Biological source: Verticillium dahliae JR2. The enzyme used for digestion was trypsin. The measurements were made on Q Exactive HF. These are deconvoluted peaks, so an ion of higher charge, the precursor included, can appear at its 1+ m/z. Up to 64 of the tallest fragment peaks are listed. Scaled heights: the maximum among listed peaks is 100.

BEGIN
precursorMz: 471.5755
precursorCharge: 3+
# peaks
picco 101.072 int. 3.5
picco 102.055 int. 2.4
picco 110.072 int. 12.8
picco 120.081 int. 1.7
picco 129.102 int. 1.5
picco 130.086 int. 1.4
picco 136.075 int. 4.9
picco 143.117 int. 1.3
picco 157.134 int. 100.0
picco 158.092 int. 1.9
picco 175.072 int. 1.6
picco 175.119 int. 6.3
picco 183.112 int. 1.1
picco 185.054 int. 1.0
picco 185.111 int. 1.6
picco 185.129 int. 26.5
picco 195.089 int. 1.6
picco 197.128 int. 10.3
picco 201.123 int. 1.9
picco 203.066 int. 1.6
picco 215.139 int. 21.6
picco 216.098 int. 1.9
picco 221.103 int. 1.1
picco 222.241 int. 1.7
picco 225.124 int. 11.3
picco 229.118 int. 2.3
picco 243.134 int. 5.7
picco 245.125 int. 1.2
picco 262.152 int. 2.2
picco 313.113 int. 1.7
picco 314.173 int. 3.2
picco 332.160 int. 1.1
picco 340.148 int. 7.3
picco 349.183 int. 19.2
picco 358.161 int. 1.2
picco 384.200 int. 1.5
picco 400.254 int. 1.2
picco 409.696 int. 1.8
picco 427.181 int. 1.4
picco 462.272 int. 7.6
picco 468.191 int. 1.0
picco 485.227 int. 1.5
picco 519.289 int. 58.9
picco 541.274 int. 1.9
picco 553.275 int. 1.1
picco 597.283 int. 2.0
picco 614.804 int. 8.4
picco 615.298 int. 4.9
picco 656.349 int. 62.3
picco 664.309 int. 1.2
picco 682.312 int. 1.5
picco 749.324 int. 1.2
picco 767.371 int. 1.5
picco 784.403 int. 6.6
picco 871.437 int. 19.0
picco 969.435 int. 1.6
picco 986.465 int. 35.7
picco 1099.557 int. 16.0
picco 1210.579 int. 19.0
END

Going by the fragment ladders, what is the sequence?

Converting the precursor at m/z 471.5755 (3+) to neutral mass gives 1411.705 Da.

Reading from the C-terminal end, the y series starts at water plus a proton (19.018):
y1 175.119: +156.101 = R
y2 262.152: +87.033 = S
y3 349.183: +87.031 = S
y4 462.272: +113.089 = L/I
y5 519.289: +57.017 = G
y6 656.349: +137.060 = H
y7 784.403: +128.054 = Q
y8 871.437: +87.034 = S
y9 986.465: +115.028 = D
y10 1099.557: +113.092 = L/I
Remaining mass between the last y ion and MH+: 313.15 = a gap that this step does not resolve

We read the b series from the N-terminus, starting from a proton (1.007):
b2 185.129: +184.122 = perhaps A + L/I (order unknown)
b3 314.173: +129.044 = E

From these steps alone: [gap 184.122]ELDSQHGLSSR. Any L could be I.

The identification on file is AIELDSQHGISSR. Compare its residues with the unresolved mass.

- AI: calculated 184.121, observed 184.122
Its calculated mass is 1411.706 Da, and the precursor gives 1411.705.

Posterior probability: 99%
Fragment annotation:
* 175.119 = y1
* 262.152 = y2
* 349.183 = y3
* 462.272 = y4
* 519.289 = y5
* 656.349 = y6
* 784.403 = y7
* 871.437 = y8
* 986.465 = y9
* 1099.557 = y10
* 614.804 = y11++
* 185.129 = b2
* 314.173 = b3
* 158.092 = y1-NH3
* 245.125 = y2-NH3
* 332.160 = y3-NH3
* 767.371 = y7-NH3
* 384.200 = y7-NH3++
* 969.435 = y9-NH3
* 485.227 = y9-NH3++
* 541.274 = y10-H2O++
* 1210.579 = y11-H2O
* 157.134 = a2
* 175.072 = internal SS
* 183.112 = internal IS-H2O
* 185.054 = internal DS-H2O
* 195.089 = internal HG
* 201.123 = internal IS
* 203.066 = internal DS
* 215.139 = internal IE-CO
* 216.098 = internal SQ
* 225.124 = internal IE-H2O
* 229.118 = internal LD
* 243.134 = internal IE
* 340.148 = internal ELD-H2O
* 358.161 = internal ELD
* 101.072 = immonium Q
* 102.055 = immonium E
* 110.072 = immonium H